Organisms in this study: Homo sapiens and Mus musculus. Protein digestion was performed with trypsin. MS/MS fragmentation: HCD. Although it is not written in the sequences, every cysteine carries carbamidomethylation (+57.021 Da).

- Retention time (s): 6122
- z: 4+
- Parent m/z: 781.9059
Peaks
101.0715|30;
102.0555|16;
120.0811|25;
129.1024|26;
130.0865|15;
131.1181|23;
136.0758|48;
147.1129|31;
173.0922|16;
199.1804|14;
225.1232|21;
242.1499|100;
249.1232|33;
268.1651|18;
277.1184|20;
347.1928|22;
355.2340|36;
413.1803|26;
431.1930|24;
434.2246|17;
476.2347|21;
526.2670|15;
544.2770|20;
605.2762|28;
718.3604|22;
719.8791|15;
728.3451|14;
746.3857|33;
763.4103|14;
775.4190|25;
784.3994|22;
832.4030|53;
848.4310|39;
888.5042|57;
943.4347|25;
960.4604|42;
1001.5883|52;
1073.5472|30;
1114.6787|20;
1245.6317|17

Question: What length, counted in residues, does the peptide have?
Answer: Length: 27 residues.

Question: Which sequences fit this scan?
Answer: IQLLEEELDRAQEQLATALQNLEEAEK
Confidence: 99%
Other candidates: none

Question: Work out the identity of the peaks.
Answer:
101.07: Q immonium
102.06: E immonium
129.10: y1-H2O+
130.09: y1-NH3+
147.11: y1+
173.09: internal AT
225.12: b2-NH3+
242.15: b2+
347.19: y3+
355.23: b3+
476.23: y4+
605.28: y5+
718.36: y6+
719.88: b12++
784.40: b13++
832.40: y7+
848.43: b14++
943.43: y8-NH3+
960.46: y8+
1073.55: y9+
1245.63: y11+
Looks chimeric with: EFATLIIDILSEAK [z=2] - b2+ 277.12, y4+ 434.22, y7+ 775.42, y8+ 888.50, y9+ 1001.59, y10+ 1114.68